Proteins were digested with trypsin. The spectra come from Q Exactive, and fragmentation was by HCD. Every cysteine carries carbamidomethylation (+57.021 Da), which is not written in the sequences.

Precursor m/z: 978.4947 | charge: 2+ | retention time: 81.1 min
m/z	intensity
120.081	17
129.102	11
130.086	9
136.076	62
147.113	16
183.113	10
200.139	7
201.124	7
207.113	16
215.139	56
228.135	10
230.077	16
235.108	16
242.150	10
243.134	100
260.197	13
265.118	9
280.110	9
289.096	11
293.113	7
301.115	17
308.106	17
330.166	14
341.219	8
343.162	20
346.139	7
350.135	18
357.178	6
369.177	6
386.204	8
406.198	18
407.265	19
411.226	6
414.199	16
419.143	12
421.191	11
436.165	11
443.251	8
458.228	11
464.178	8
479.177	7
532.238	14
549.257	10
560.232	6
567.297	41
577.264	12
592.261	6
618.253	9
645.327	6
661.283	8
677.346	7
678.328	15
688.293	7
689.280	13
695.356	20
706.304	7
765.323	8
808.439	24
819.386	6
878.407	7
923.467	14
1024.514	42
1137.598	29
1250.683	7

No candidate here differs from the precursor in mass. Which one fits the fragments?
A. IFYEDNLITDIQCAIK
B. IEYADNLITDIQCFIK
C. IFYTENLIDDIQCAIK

Option B. b and y ions matched in the spectrum: 2 for A, 15 for B and 2 for C.

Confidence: 99%
Peak labels: F immonium 120.081 | y1-H2O 129.102 | y1-NH3 130.086 | Y immonium 136.076 | y1 147.113 | internal-NL-CO 200.139 | internal-YA-CO 207.113 | a2 215.139 | internal-NL 228.135 | internal-DN 230.077 | internal-YA 235.108 | internal-IQ 242.150 | b2 243.134 | y2 260.197 | internal-EY-CO 265.118 | internal-CF-CO 280.110 | internal-QC 289.096 | internal-EY 293.113 | internal-ADN 301.115 | internal-CF 308.106 | internal-ITD 330.166 | internal-NLI 341.219 | internal-DNL 343.162 | internal-YAD 350.135 | internal-DIQ 357.178 | b3 406.198 | y3 407.265 | internal-ADNL 414.199 | internal-CFI 421.191 | internal-QCF 436.165 | internal-LITD 443.251 | internal-TDIQ 458.228 | internal-YADN 464.178 | internal-EYAD 479.177 | y4 567.297 | b5 592.261 | y5-NH3 678.328 | b6-H2O 688.293 | b6-NH3 689.280 | y5 695.356 | b6 706.304 | y6 808.439 | b7 819.386 | y7 923.467 | y8 1024.514 | y9 1137.598 | y10 1250.683